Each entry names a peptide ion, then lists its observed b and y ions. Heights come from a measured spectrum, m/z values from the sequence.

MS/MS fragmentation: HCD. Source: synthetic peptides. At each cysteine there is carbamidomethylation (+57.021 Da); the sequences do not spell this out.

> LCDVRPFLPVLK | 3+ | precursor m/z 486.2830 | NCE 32
672.38; 100 "y11++",
534.85; 59 "y9++",
592.36; 54 "y10++",
260.20; 48 "y2",
147.11; 46 "y1",
888.44; 34 "b7",
456.32; 26 "y4",
444.72; 15 "b7++",
274.12; 11 "b2",
1197.64; 11 "b10",
1001.52; 9 "b8",
501.27; 7 "b8++",
813.52; 7 "y7",
549.79; 5 "b9++",
389.15; 4 "b3",
485.32; 3 "y8++",
228.66; 2 "y4++",
569.40; 2 "y5",
322.66; 2 "b5++",
359.27; 2 "y3",
644.32; 2 "b5",
407.27; 1 "y7++",
599.33; 1 "b10++",
741.37; 1 "b6",
716.47; 1 "y6",
969.62; 1 "y8"

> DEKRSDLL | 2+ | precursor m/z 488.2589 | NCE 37
366.17; 100 "b6++",
731.33; 92 "b6",
132.10; 52 "y1",
616.30; 37 "b5",
308.66; 26 "b5++",
731.44; 25 "y6",
603.35; 21 "y5",
844.42; 16 "b7",
245.08; 12 "b2",
245.19; 11 "y2",
430.75; 10 "y7++",
366.22; 9 "y6++",
422.71; 8 "b7++",
529.27; 6 "b4",
860.48; 4 "y7",
265.14; 1 "b4++",
373.17; 1 "b3"

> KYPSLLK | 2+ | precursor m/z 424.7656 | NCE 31
557.37; 100 "y5",
720.43; 29 "y6",
147.11; 21 "y1",
260.20; 15 "y2",
292.17; 9 "b2",
460.31; 8 "y4",
373.28; 7 "y3",
589.33; 5 "b5",
702.42; 5 "b6",
279.19; 4 "y5++",
476.25; 2 "b4",
360.72; 1 "y6++",
389.22; 1 "b3"

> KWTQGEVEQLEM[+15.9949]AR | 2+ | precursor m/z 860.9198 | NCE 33
829.42; 100 "b7",
315.18; 44 "b2",
1177.55; 28 "y10",
175.12; 23 "y1",
892.42; 23 "y7",
991.49; 19 "y8",
1406.66; 17 "y12",
416.23; 15 "b3",
763.38; 15 "y6",
246.16; 13 "y2",
393.19; 11 "y3",
1305.61; 11 "y11",
635.32; 11 "y5",
522.23; 9 "y4",
1120.53; 8 "y9",
730.35; 7 "b6",
958.46; 6 "b8",
544.29; 5 "b4",
1086.52; 3 "b9",
1199.61; 3 "b10",
653.31; 2 "y11++"

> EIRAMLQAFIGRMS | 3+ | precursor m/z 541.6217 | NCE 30
450.21; 100 "y4",
563.30; 93 "y5",
710.37; 79 "y6",
781.40; 73 "y7",
714.40; 48 "b6",
913.49; 39 "b8",
842.46; 27 "b7",
601.31; 20 "b5",
457.25; 17 "b8++",
1060.56; 16 "b9",
421.73; 12 "b7++",
106.05; 8 "y1",
355.69; 8 "y6++",
282.15; 7 "y5++"

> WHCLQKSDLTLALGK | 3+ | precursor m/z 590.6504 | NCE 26
723.90; 100 "y13++",
324.15; 49 "b2",
792.43; 39 "y14++",
917.53; 31 "y9",
602.39; 25 "y6",
204.13; 22 "y2",
725.32; 21 "b5",
528.24; 19 "b8++",
830.50; 16 "y8",
388.26; 11 "y4",
727.37; 11 "b12++",
470.73; 10 "b7++",
597.26; 10 "b4",
523.32; 9 "y10++",
501.34; 9 "y5",
584.78; 9 "b9++",
643.89; 9 "y12++",
317.22; 9 "y3",
484.18; 8 "b3",
1045.63; 7 "y10",
853.41; 7 "b6",
147.11; 7 "y1",
783.91; 7 "b13++",
691.85; 4 "b11++",
635.31; 4 "b10++",
812.42; 4 "b14++",
427.21; 4 "b6++",
587.35; 3 "y11++",
459.27; 3 "y9++",
358.24; 1 "y7++"

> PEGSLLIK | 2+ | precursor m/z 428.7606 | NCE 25
630.42; 100 "y6",
759.46; 96 "y7",
147.11; 62 "y1",
227.10; 36 "b2",
260.20; 23 "y2",
710.41; 12 "b7"

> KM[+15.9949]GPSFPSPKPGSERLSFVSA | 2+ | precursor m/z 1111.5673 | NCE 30
973.99; 100 "b18++",
974.00; 100 "y19++",
1149.59; 80 "y11",
1047.52; 45 "y20++",
664.31; 38 "b6",
945.49; 32 "y18++",
1558.82; 31 "y15",
1023.53; 29 "b19++",
1374.74; 19 "y13",
848.40; 18 "b8",
779.91; 16 "y15++",
1073.54; 14 "b10",
853.45; 13 "y16++",
1067.04; 12 "b20++",
1052.54; 9 "y10",
900.46; 7 "b17++",
800.40; 6 "b15++",
333.16; 5 "b3"

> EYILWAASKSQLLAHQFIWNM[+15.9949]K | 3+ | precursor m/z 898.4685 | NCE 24
1088.06; 100 "y18++",
995.02; 95 "y17++",
406.20; 67 "b3",
923.99; 52 "y15++",
293.11; 51 "b2",
959.50; 49 "y16++",
1144.60; 43 "y19++",
1201.15; 39 "y20++",
856.46; 20 "b15++",
854.42; 18 "y6",
816.42; 17 "y13++",
920.49; 17 "b16++",
1050.57; 16 "b18++",
560.27; 15 "y8++",
1119.54; 14 "y8",
705.36; 13 "b5",
147.11; 11 "y1",
594.27; 10 "y4"